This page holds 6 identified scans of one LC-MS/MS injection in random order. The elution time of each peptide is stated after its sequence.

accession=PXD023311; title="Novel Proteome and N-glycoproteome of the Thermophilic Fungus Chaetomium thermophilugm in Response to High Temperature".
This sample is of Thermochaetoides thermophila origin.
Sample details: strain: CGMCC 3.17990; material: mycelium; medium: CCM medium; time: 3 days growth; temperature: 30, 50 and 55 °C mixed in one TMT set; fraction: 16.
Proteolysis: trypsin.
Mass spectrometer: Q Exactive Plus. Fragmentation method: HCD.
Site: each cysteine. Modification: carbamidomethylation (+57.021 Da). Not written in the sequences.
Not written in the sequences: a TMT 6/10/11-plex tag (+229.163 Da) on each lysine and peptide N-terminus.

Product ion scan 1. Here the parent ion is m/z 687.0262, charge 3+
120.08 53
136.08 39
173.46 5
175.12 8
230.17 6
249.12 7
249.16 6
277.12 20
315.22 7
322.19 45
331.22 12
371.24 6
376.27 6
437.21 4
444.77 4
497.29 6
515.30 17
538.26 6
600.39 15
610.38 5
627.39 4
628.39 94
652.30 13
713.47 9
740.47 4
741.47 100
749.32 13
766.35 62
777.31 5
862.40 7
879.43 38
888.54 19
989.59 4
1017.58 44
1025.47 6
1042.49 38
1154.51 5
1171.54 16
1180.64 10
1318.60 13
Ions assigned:
| m/z | ion |
|---|---|
| 175.12 | y_1 |
| 322.19 | y_2 |
| 437.21 | y_3 |
| 538.26 | y_4 |
| 652.30 | y_5 |
| 766.35 | y_6 |
| 879.43 | y_7 |
| 1042.49 | y_8 |
| 1171.54 | y_9 |
| 1318.60 | y_10 |
| 331.22 | b_1 |
| 515.30 | b_3 |
| 628.39 | b_4 |
| 741.47 | b_5 |
| 888.54 | b_6 |
| 1017.58 | b_7 |
| 1180.64 | b_8 |
| 749.32 | y_6-NH3 |
| 862.40 | y_7-NH3 |
| 1025.47 | y_8-NH3 |
| 1154.51 | y_9-NH3 |
| 497.29 | b_3-H2O |
| 610.38 | b_4-H2O |
| 600.39 | a_4 |
| 713.47 | a_5 |
| 989.59 | a_7 |
| 249.12 | internal FE-CO |
| 277.12 | internal FE |
| 120.08 | immonium F |
| 136.08 | immonium Y |
| 230.17 | tag ion |
What it could be:
1) TPSLIFEYINNTDFR (0.99)
Retention time: 34.3 min

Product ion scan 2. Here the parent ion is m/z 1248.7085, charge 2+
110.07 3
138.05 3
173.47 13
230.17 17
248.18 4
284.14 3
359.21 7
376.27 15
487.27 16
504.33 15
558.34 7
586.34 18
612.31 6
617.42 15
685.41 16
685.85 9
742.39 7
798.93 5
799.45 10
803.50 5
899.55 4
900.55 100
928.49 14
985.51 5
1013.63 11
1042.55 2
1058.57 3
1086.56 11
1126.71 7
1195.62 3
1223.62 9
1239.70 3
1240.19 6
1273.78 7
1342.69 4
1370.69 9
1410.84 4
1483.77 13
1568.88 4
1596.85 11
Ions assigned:
| m/z | ion |
|---|---|
| 376.27 | y_1 |
| 504.33 | y_2 |
| 617.42 | y_3 |
| 803.50 | y_4 |
| 900.55 | y_5 |
| 1013.63 | y_6 |
| 1126.71 | y_7 |
| 1273.78 | y_8 |
| 1410.84 | y_9 |
| 359.21 | b_1 |
| 487.27 | b_2 |
| 586.34 | b_3 |
| 685.41 | b_4 |
| 799.45 | b_5 |
| 928.49 | b_6 |
| 985.51 | b_7 |
| 1086.56 | b_8 |
| 1223.62 | b_9 |
| 612.31 | b_9 2+ |
| 1370.69 | b_10 |
| 685.85 | b_10 2+ |
| 1483.77 | b_11 |
| 742.39 | b_11 2+ |
| 1596.85 | b_12 |
| 798.93 | b_12 2+ |
| 558.34 | a_3 |
| 1058.57 | a_8 |
| 1195.62 | a_9 |
| 1342.69 | a_10 |
| 1239.70 | p-H2O 2+ |
| 1240.19 | p-NH3 2+ |
| 284.14 | internal PW |
| 110.07 | immonium H |
| 230.17 | tag ion |
What it could be:
1) EQVVNEGTHFLIPWLQK (0.90)
Retention time: 32.9 min

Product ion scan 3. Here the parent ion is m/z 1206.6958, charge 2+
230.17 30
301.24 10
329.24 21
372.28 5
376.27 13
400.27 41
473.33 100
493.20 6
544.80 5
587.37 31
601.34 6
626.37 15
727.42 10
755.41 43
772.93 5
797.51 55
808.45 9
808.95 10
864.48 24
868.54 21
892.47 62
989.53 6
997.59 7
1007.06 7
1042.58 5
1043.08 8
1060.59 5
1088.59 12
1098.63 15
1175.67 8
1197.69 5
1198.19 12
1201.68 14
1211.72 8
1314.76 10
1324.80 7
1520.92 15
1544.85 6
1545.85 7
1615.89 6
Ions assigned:
| m/z | ion |
|---|---|
| 376.27 | y_1 |
| 473.33 | y_2 |
| 587.37 | y_3 |
| 797.51 | y_5 |
| 868.54 | y_6 |
| 997.59 | y_7 |
| 1098.63 | y_8 |
| 1211.72 | y_9 |
| 1324.80 | y_10 |
| 1520.92 | y_12 |
| 1007.06 | y_16 2+ |
| 1042.58 | y_17 2+ |
| 329.24 | b_1 |
| 400.27 | b_2 |
| 626.37 | b_4 |
| 755.41 | b_5 |
| 892.47 | b_6 |
| 989.53 | b_7 |
| 1088.59 | b_8 |
| 1201.68 | b_9 |
| 601.34 | b_9 2+ |
| 1314.76 | b_10 |
| 1544.85 | b_12 |
| 772.93 | b_12 2+ |
| 1615.89 | b_13 |
| 808.45 | b_13 2+ |
| 301.24 | a_1 |
| 372.28 | a_2 |
| 727.42 | a_5 |
| 864.48 | a_6 |
| 1060.59 | a_8 |
| 1197.69 | p-H2O 2+ |
| 1198.19 | p-NH3 2+ |
| 493.20 | internal PEEH |
| 230.17 | tag ion |
| 808.95 | b_13 2+ M+1 |
| 1043.08 | y_17 2+ M+1 |
| 1545.85 | b_12 M+1 |
What it could be:
1) VAPEEHPVLLTEAPINPK (0.99)
Retention time: 22.3 min

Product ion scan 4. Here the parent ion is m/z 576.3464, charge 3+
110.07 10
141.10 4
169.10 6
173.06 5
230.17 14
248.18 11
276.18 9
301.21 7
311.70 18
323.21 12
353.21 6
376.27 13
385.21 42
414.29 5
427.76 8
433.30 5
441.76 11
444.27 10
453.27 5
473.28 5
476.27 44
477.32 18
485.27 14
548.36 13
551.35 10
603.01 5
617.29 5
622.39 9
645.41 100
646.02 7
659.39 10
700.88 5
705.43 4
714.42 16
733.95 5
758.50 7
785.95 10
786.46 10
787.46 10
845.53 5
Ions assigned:
| m/z | ion |
|---|---|
| 376.27 | y_1 |
| 477.32 | y_2 |
| 548.36 | y_3 |
| 645.41 | y_4 |
| 323.21 | y_4 2+ |
| 758.50 | y_5 |
| 845.53 | y_6 |
| 414.29 | b_2 |
| 551.35 | b_3 |
| 276.18 | b_3 2+ |
| 622.39 | b_4 |
| 311.70 | b_4 2+ |
| 385.21 | b_5 2+ |
| 441.76 | b_6 2+ |
| 485.27 | b_7 2+ |
| 476.27 | b_7-H2O 2+ |
| 141.10 | internal PA-CO |
| 169.10 | internal PA |
| 110.07 | immonium H |
| 230.17 | tag ion |
What it could be:
1) LAHAM(+15.99)LSIPATK (0.99)
Retention time: 19.0 min

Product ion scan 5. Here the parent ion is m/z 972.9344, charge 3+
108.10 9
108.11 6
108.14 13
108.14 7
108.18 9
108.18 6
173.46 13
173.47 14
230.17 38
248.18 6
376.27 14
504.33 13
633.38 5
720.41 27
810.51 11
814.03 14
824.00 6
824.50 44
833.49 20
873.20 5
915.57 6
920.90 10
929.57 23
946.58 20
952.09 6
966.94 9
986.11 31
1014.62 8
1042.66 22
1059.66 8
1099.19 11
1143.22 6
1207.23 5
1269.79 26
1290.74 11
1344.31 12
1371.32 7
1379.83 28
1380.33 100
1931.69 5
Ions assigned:
| m/z | ion |
|---|---|
| 376.27 | y_1 |
| 504.33 | y_2 |
| 633.38 | y_3 |
| 720.41 | y_4 |
| 833.49 | y_5 |
| 946.58 | y_6 |
| 1059.66 | y_7 |
| 1269.79 | y_9 |
| 814.03 | y_10 2+ |
| 952.09 | y_12 2+ |
| 1014.62 | b_5 |
| 1290.74 | b_7 |
| 824.50 | b_8 2+ |
| 929.57 | b_10 2+ |
| 986.11 | b_11 2+ |
| 1042.66 | b_12 2+ |
| 1099.19 | b_13 2+ |
| 1207.23 | b_15 2+ |
| 966.94 | p-H2O 3+ |
| 230.17 | tag ion |
What it could be:
1) AQKVEFEKPLILLSEQK (0.99)
Retention time: 28.7 min

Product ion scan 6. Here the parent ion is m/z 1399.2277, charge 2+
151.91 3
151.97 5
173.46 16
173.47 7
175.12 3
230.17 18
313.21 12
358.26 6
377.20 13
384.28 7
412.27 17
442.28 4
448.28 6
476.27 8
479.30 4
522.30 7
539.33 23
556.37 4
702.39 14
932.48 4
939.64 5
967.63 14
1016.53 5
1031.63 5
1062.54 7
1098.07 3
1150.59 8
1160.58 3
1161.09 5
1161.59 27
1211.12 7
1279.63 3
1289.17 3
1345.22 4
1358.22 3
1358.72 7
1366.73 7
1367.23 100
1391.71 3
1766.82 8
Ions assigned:
| m/z | ion |
|---|---|
| 175.12 | y_1 |
| 442.28 | y_4 |
| 539.33 | y_5 |
| 702.39 | y_6 |
| 932.48 | y_8 |
| 1150.59 | y_10 |
| 1279.63 | y_11 |
| 1766.82 | y_15 |
| 1062.54 | y_16 2+ |
| 1161.59 | y_18 2+ |
| 1211.12 | y_19 2+ |
| 377.20 | b_1 |
| 476.27 | b_2 |
| 1031.63 | b_5 |
| 522.30 | y_5-NH3 |
| 412.27 | b_2-CH4SO |
| 967.63 | b_5-CH4SO |
| 448.28 | a_2 |
| 1367.23 | p-CH4SO 2+ |
| 556.37 | internal PTK |
| 230.17 | tag ion |
What it could be:
1) M(+15.99)VPTKPMCVEAFTEYPPLGR (0.99)
Retention time: 26.9 min